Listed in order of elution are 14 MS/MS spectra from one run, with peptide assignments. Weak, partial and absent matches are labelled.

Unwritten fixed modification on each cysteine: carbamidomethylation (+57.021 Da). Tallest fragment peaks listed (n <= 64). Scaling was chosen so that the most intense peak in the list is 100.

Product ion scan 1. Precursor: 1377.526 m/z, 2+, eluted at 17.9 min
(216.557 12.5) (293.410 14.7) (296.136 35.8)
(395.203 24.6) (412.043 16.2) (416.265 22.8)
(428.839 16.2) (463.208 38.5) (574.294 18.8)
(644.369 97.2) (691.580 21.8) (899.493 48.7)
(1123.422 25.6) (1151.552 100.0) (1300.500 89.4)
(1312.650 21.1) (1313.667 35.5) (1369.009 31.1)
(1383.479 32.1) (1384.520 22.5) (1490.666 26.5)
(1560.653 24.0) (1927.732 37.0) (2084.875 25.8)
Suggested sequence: ASHVCDGVAQCADGSDEQQCDCQR as its M+1 isotope
Match probability: 0.55
Peak annotations:
| m/z | ion |
|---|---|
| 296.136 | b3 |
| 395.203 | b4 |
| 463.208 | y3 |
| 1123.422 | y8 |

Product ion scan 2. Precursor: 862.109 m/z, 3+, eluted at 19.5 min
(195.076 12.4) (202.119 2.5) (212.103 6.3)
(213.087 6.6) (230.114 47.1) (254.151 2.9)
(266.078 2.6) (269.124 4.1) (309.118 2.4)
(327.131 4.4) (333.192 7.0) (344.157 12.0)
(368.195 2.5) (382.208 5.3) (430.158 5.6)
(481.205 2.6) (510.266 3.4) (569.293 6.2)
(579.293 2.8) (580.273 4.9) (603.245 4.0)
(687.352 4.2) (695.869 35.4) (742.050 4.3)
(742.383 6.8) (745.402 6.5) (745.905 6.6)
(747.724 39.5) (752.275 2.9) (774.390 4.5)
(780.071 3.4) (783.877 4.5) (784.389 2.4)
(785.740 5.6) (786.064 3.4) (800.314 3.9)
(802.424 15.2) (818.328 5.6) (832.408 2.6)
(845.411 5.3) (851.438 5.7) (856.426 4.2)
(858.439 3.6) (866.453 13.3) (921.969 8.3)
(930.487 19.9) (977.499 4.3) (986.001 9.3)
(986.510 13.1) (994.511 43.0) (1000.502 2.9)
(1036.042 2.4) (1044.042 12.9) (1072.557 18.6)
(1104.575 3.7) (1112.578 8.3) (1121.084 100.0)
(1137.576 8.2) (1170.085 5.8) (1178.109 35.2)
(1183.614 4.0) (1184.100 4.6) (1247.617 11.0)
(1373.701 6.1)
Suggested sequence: TQNPGVQQQNVPRPPQQQQQQR
Match probability: 0.99
Cleavages seen: 12 of 21
Peak annotations:
| m/z | ion |
|---|---|
| 202.119 | a2 |
| 212.103 | b2-H2O |
| 213.087 | b2-NH3 |
| 230.114 | b2 |
| 254.151 | PGV internal |
| 269.124 | NPG internal |
| 327.131 | b3-NH3 |
| 344.157 | b3 |
| 368.195 | NPGV internal |
| 382.208 | PGVQ internal |
| 481.205 | b5-NH3 |
| 510.266 | PGVQQ internal |
| 569.293 | y9²⁺ |
| 579.293 | b6-H2O |
| 580.273 | b6-NH3 |
| 687.352 | y5 |
| 695.869 | y11²⁺ |
| 745.402 | y12²⁺ |
| 745.905 | y12²⁺ 13C |
| 747.724 | y19³⁺ |
| 785.740 | y20³⁺ |
| 802.424 | y13²⁺ |
| 856.426 | parent-NH3³⁺ |
| 866.453 | y14²⁺ |
| 921.969 | y15-NH3²⁺ |
| 930.487 | y15²⁺ |
| 986.001 | y16-NH3²⁺ |
| 986.510 | y16-NH3²⁺ 13C |
| 994.511 | y16²⁺ |
| 1044.042 | y17²⁺ |
| 1072.557 | y18²⁺ |
| 1112.578 | y19-NH3²⁺ |
| 1121.084 | y19²⁺ |
| 1137.576 | y9 |
| 1178.109 | y20²⁺ |
| 1373.701 | y11-NH3 |

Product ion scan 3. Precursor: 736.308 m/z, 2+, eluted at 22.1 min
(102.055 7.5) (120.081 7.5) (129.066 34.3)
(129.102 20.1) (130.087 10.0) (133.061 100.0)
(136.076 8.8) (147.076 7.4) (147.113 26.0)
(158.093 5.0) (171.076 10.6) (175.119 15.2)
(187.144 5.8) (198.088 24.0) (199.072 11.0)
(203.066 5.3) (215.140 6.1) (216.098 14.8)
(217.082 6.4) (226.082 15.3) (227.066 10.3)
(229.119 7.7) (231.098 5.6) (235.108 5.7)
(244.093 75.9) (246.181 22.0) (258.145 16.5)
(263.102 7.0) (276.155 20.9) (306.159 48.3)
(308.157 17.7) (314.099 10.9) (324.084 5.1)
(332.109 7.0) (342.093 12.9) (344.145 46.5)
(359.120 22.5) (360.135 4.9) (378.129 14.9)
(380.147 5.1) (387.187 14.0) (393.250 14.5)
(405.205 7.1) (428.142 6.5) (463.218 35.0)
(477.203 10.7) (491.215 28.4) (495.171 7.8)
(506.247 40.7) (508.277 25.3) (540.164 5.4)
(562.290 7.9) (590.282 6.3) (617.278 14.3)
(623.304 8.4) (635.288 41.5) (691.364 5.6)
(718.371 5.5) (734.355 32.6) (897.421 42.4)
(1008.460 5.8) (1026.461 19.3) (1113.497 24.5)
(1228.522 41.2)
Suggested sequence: N[+0.9840]QDSEYVETEEK
Match probability: 0.80
Next best: NQ[+0.9840]DSEYVETEEK (0.15)
The peaks do not settle the modification site.
Peak annotations for the leading candidate:
| m/z | ion |
|---|---|
| 102.055 | immonium E |
| 129.102 | y1-H2O |
| 130.087 | y1-NH3 |
| 136.076 | immonium Y |
| 147.113 | y1 |
| 199.072 | SE-H2O internal |
| 203.066 | DS internal |
| 216.098 | a2 |
| 217.082 | SE internal |
| 226.082 | b2-H2O |
| 227.066 | b2-NH3 |
| 229.119 | VE internal |
| 231.098 | ET internal |
| 244.093 | b2 |
| 258.145 | y2-H2O |
| 276.155 | y2 |
| 314.099 | DSE-H2O internal |
| 332.109 | DSE internal |
| 342.093 | b3-NH3 |
| 359.120 | b3 |
| 380.147 | SEY internal |
| 387.187 | y3-H2O |
| 428.142 | b4-H2O |
| 495.171 | DSEY internal |
| 506.247 | y4 |
| 617.278 | y5-H2O |
| 635.288 | y5 |
| 734.355 | y6 |
| 897.421 | y7 |
| 1008.460 | y8-H2O |
| 1026.461 | y8 |
| 1113.497 | y9 |
| 1228.522 | y10 |

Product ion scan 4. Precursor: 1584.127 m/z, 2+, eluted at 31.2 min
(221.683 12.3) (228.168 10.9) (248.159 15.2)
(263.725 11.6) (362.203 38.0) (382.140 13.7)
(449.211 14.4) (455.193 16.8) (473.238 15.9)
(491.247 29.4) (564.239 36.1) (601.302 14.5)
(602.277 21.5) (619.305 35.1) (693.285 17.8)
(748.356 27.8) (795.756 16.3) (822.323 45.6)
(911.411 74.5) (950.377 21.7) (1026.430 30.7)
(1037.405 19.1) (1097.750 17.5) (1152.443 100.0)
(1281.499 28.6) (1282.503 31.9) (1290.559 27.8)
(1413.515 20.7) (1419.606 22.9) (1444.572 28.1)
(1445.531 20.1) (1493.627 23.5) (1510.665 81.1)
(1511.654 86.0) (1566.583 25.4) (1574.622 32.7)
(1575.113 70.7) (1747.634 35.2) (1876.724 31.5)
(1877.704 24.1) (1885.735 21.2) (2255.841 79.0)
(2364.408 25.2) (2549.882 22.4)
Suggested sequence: YERDEEQSDEYSSEETYDYEQENTK as its M+1 isotope
Match probability: 0.99
Cleavages seen: 18 of 24
Peak annotations:
| m/z | ion |
|---|---|
| 248.159 | y2 |
| 362.203 | y3 |
| 449.211 | b3 |
| 473.238 | y4-H2O |
| 491.247 | y4 |
| 564.239 | b4 |
| 601.302 | y5-H2O |
| 602.277 | y5-NH3 |
| 619.305 | y5 |
| 693.285 | b5 |
| 748.356 | y6 |
| 822.323 | b6 |
| 911.411 | y7 |
| 950.377 | b7 |
| 1026.430 | y8 |
| 1037.405 | b8 |
| 1152.443 | b9 |
| 1281.499 | b10 |
| 1282.503 | b10 13C |
| 1290.559 | y10 |
| 1419.606 | y11 |
| 1444.572 | b11 |
| 1574.622 | parent-H2O²⁺ |
| 1575.113 | parent-NH3²⁺ |
| 1747.634 | b14 |
| 1876.724 | b15 |
| 1885.735 | y15 |
| 2255.841 | b18 |

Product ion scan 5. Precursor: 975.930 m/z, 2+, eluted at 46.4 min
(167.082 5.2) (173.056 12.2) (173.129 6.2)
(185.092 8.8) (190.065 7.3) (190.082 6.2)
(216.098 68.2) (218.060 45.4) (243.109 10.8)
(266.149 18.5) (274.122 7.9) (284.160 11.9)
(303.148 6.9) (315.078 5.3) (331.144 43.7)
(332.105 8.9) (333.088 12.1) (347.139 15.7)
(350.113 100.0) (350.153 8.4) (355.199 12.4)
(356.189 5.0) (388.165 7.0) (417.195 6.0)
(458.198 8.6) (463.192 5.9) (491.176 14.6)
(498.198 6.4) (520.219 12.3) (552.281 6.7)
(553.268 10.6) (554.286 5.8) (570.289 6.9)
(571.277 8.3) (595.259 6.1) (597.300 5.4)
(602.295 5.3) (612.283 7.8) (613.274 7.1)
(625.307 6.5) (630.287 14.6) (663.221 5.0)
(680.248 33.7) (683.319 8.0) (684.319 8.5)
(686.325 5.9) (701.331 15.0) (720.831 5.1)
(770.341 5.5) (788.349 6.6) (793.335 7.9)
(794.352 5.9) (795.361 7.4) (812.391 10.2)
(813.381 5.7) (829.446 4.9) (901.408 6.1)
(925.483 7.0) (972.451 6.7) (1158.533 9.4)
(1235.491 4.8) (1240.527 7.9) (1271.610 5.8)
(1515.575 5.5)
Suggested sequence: TNMPSVASQNQLCGLCGN
Match probability: 0.99
Cleavages seen: 10 of 17
Termini: one end was not made by the enzyme
Peak annotations:
| m/z | ion |
|---|---|
| 167.082 | PS-H2O internal |
| 173.056 | y2-NH3 |
| 185.092 | PS internal |
| 190.065 | CG-CO internal |
| 190.082 | y2 |
| 216.098 | b2 |
| 218.060 | CG internal |
| 243.109 | QN internal |
| 266.149 | PSV-H2O internal |
| 274.122 | LC internal |
| 284.160 | PSV internal |
| 331.144 | LCG internal |
| 332.105 | y3-H2O |
| 333.088 | y3-NH3 |
| 347.139 | b3 |
| 350.113 | y3 |
| 355.199 | PSVA internal |
| 388.165 | GLCG internal |
| 458.198 | SQNQ internal |
| 463.192 | y4 |
| 491.176 | CGLC internal |
| 520.219 | y5 |
| 570.289 | PSVASQ internal |
| 602.295 | a6 |
| 612.283 | b6-H2O |
| 630.287 | b6 |
| 663.221 | y6-NH3 |
| 680.248 | y6 |
| 683.319 | b7-H2O |
| 701.331 | b7 |
| 770.341 | b8-H2O |
| 793.335 | y7 |
| 1158.533 | b11 |
| 1271.610 | b12 |

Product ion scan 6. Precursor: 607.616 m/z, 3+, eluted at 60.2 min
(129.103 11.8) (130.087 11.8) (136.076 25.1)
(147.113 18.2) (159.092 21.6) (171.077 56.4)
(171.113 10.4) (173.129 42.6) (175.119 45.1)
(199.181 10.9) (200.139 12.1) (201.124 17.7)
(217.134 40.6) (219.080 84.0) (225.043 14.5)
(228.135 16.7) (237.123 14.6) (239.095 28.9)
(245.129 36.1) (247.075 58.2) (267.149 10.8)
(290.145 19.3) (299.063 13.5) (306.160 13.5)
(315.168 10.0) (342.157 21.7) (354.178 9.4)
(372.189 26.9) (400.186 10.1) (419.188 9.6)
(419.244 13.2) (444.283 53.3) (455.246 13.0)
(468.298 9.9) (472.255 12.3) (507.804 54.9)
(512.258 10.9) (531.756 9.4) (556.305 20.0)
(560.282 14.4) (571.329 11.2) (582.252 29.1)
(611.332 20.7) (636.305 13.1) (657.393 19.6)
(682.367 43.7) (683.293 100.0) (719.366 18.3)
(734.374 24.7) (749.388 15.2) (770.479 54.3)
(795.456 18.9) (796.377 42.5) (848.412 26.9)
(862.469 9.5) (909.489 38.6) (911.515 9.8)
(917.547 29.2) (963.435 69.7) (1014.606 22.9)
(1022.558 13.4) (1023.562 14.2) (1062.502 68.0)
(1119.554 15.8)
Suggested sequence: DMLGGN[+0.9840]GIVDEYHIMR
Match probability: 0.85
Cleavages seen: 9 of 15
Peak annotations:
| m/z | ion |
|---|---|
| 136.076 | immonium Y |
| 175.119 | y1 |
| 219.080 | a2 |
| 228.135 | LGG internal |
| 247.075 | b2 |
| 306.160 | y2 |
| 419.244 | y3 |
| 531.756 | y8²⁺ |
| 556.305 | y4 |
| 719.366 | y5 |
| 848.412 | y6 |
| 963.435 | y7 |
| 1062.502 | y8 |

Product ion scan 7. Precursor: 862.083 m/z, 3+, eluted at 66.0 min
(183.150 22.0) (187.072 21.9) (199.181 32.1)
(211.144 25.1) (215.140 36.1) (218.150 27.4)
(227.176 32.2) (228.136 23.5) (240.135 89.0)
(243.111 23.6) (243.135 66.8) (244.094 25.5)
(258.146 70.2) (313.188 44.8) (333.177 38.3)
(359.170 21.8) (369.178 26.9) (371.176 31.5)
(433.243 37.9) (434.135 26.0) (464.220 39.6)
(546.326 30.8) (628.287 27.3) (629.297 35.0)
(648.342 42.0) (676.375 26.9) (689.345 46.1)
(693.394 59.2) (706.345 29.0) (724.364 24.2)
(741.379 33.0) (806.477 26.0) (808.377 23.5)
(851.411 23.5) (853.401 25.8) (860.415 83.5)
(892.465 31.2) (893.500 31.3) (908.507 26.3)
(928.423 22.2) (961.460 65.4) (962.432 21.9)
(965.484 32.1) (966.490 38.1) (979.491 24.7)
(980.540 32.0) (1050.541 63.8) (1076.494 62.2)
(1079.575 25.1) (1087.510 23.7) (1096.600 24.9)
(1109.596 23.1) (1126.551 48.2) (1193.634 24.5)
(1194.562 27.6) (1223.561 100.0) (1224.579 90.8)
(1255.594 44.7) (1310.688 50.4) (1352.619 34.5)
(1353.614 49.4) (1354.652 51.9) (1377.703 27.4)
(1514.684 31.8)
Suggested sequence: IEAADQIIDACSADESSLFINTAK as its M+2 isotope
Match probability: 0.90
Cleavages seen: 9 of 23
Peak annotations:
| m/z | ion |
|---|---|
| 215.140 | a2 |
| 218.150 | y2 |
| 243.135 | b2 |
| 433.243 | y4 |
| 546.326 | y5 |
| 676.375 | y6-NH3 |
| 693.394 | y6 |
| 741.379 | b7 |
| 806.477 | y7 |
| 980.540 | y9 |
| 1109.596 | y10 |

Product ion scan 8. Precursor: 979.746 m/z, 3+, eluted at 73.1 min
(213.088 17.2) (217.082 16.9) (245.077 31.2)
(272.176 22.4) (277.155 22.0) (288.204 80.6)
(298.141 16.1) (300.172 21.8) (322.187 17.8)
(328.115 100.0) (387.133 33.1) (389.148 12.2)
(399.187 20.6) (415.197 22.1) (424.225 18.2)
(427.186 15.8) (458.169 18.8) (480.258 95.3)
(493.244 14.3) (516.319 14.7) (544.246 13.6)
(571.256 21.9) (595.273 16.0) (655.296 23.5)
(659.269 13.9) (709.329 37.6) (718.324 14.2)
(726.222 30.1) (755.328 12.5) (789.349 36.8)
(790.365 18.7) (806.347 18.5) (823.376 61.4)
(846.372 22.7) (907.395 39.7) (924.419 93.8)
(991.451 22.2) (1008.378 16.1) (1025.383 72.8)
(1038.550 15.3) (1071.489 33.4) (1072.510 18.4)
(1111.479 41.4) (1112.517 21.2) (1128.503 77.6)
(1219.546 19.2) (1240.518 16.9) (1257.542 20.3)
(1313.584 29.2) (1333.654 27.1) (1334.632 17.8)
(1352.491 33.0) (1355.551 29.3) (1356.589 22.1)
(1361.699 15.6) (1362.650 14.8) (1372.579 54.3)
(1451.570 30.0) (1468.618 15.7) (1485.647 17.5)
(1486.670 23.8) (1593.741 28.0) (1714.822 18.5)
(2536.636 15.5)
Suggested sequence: no peptide assigned

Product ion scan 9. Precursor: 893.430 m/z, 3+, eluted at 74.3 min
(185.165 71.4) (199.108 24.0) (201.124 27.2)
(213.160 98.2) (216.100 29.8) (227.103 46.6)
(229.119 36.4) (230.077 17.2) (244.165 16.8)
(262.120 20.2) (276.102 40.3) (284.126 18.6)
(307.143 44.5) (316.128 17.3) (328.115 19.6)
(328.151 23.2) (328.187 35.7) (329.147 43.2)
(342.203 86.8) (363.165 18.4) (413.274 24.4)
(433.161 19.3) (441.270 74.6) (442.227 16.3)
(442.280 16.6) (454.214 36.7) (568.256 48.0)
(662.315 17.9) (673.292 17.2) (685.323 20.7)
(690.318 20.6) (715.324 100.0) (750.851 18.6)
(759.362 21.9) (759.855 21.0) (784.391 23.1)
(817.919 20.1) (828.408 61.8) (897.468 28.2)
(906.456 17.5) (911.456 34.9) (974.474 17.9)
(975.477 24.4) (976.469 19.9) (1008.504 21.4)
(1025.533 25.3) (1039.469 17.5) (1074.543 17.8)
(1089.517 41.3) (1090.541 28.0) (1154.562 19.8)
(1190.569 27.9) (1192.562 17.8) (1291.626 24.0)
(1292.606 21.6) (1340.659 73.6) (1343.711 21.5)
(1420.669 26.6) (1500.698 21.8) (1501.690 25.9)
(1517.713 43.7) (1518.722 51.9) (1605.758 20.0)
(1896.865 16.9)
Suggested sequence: LVEVVSTDETSPETTNFLFNFCK as its M+1 isotope
Match probability: 0.99
Cleavages seen: 14 of 22
Peak annotations:
| m/z | ion |
|---|---|
| 185.165 | a2 |
| 199.108 | PE-CO internal |
| 201.124 | VE-CO internal |
| 213.160 | b2 |
| 216.100 | TN internal |
| 227.103 | PE internal |
| 229.119 | VE internal |
| 262.120 | NF internal |
| 307.143 | y2 |
| 328.151 | PET internal |
| 328.187 | VEV internal |
| 342.203 | b3 |
| 363.165 | TNF internal |
| 413.274 | a4 |
| 441.270 | b4 |
| 454.214 | y3 |
| 568.256 | y4 |
| 715.324 | y5 |
| 750.851 | y12-NH3²⁺ |
| 759.362 | y12²⁺ |
| 828.408 | y6 |
| 975.477 | y7 |
| 1089.517 | y8 |
| 1190.569 | y9 |
| 1291.626 | y10 |
| 1420.669 | y11 |
| 1500.698 | y12-NH3 |
| 1501.690 | y12-NH3 13C |
| 1517.713 | y12 |
| 1518.722 | y12 13C |

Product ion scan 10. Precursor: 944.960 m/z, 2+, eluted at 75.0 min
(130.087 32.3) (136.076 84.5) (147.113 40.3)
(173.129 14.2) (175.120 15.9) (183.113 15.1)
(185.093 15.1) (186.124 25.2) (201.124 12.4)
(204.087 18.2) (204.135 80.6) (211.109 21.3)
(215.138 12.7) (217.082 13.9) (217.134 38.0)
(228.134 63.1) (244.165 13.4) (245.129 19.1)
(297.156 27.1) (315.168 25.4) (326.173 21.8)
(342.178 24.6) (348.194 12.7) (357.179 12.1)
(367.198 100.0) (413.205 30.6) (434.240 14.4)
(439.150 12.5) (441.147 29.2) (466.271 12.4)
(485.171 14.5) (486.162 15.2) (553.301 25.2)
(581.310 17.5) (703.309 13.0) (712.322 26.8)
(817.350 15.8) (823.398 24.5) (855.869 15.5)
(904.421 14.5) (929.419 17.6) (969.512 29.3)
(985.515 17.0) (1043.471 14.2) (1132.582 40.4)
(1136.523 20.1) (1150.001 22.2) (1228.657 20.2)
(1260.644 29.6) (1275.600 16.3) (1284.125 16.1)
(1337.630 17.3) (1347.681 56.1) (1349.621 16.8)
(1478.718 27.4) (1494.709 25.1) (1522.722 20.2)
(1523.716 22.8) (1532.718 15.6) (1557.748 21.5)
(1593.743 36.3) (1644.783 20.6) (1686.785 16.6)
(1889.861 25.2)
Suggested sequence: PFSSQEIDRFESVYGK
Match probability: 0.99
Cleavages seen: 8 of 15
Termini: one end was not made by the enzyme
Peak annotations:
| m/z | ion |
|---|---|
| 130.087 | y1-NH3 |
| 136.076 | immonium Y |
| 147.113 | y1 |
| 186.124 | y2-H2O |
| 204.135 | y2 |
| 217.134 | a2 |
| 245.129 | b2 |
| 367.198 | y3 |
| 466.271 | y4 |
| 553.301 | y5 |
| 712.322 | b12²⁺ |
| 904.421 | b8 |
| 985.515 | y8 |
| 1043.471 | b9-NH3 |
| 1522.722 | b13 |
| 1523.716 | b13 13C |
| 1557.748 | y13 |
| 1644.783 | y14 |

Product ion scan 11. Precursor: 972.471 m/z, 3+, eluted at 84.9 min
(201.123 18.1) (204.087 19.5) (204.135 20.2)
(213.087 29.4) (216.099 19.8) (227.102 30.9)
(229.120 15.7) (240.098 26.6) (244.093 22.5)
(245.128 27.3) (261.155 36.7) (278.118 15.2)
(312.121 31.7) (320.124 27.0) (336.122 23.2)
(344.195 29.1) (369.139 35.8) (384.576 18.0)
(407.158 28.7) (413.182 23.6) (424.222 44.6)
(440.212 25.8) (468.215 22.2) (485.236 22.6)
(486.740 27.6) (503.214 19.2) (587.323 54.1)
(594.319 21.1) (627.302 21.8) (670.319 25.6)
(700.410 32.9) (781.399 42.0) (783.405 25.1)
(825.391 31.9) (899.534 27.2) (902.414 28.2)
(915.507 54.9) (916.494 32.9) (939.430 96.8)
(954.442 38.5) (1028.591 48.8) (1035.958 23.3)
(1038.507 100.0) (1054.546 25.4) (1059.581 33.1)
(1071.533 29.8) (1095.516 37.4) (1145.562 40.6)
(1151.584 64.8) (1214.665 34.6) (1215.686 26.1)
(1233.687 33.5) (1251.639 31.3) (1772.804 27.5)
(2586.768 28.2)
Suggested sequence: QQEVTSLDAVADAGYDVIVNCAGLYGGK as its M+2 isotope
Match probability: 0.90
Cleavages seen: 10 of 27
Peak annotations:
| m/z | ion |
|---|---|
| 204.135 | y2 |
| 240.098 | b2-NH3 |
| 244.093 | DAG internal |
| 261.155 | y3 |
| 336.122 | GYD internal |
| 369.139 | b3-NH3 |
| 407.158 | DAGY internal |
| 424.222 | y4 |
| 468.215 | b4-NH3 |
| 485.236 | b4 |
| 594.319 | y6 |
| 825.391 | y8 |
| 939.430 | y9 |
| 954.442 | b9-H2O |
| 1038.507 | y10 |
| 1071.533 | b10 |
| 1151.584 | y11 |

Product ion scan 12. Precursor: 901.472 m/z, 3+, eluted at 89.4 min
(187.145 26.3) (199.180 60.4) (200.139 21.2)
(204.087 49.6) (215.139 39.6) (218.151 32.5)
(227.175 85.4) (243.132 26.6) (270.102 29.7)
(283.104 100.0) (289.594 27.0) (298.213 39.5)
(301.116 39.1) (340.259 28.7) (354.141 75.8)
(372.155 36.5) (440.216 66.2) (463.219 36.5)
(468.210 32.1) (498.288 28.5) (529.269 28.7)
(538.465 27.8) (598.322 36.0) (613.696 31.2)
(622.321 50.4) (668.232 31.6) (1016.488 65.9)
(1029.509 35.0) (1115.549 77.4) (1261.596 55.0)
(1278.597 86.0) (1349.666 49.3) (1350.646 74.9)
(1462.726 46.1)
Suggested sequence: EGNALILIASEQLAYVNFLDNHEK as its M+1 isotope
Match probability: 0.90
Cleavages seen: 8 of 23
Peak annotations:
| m/z | ion |
|---|---|
| 199.180 | LI-CO internal |
| 227.175 | LI internal |
| 283.104 | b3-H2O |
| 298.213 | ALI internal |
| 301.116 | b3 |
| 340.259 | LIL internal |
| 354.141 | b4-H2O |
| 372.155 | b4 |
| 468.210 | b5-NH3 |
| 598.322 | b6 |
| 1016.488 | y8 |
| 1115.549 | y9 |
| 1261.596 | y10-NH3 |
| 1278.597 | y10 |
| 1349.666 | y11 |
| 1462.726 | y12 |

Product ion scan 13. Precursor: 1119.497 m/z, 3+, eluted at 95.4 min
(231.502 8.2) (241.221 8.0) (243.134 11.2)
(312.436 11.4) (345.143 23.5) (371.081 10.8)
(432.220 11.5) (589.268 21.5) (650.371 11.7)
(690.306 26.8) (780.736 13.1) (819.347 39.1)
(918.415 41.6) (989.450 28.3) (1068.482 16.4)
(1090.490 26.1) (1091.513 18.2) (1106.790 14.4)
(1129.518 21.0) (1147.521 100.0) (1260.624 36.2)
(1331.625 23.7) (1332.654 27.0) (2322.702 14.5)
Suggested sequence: TNEMLTNDEECISDELEAIGTAVEEEQER as its M+2 isotope
Match probability: 0.85
Cleavages seen: 11 of 28
Peak annotations:
| m/z | ion |
|---|---|
| 243.134 | EL internal |
| 345.143 | b3 |
| 432.220 | y3 |
| 589.268 | b5 |
| 690.306 | b6 |
| 819.347 | y6 |
| 918.415 | y7 |
| 989.450 | y8 |
| 1090.490 | y9 |
| 1129.518 | y10-H2O |
| 1147.521 | y10 |
| 1260.624 | y11 |
| 1331.625 | y12 |

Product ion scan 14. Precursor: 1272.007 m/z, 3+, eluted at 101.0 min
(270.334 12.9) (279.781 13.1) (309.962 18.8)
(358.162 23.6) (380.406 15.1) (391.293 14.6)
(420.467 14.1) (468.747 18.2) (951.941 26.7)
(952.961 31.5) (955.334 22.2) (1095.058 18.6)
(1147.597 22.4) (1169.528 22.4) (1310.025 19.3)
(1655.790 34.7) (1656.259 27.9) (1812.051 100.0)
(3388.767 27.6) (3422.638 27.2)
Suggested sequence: VPFNYINEDGTTTALEHVPVEILLSEITGPAAFVR as its M+1 isotope
Match probability: 0.55
Peak annotations:
| m/z | ion |
|---|---|
| 951.941 | b17²⁺ |
| 1147.597 | y11 |
| 1812.051 | y17 |

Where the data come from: The peptides result from digestion with trypsin. Method used for fragmentation: HCD.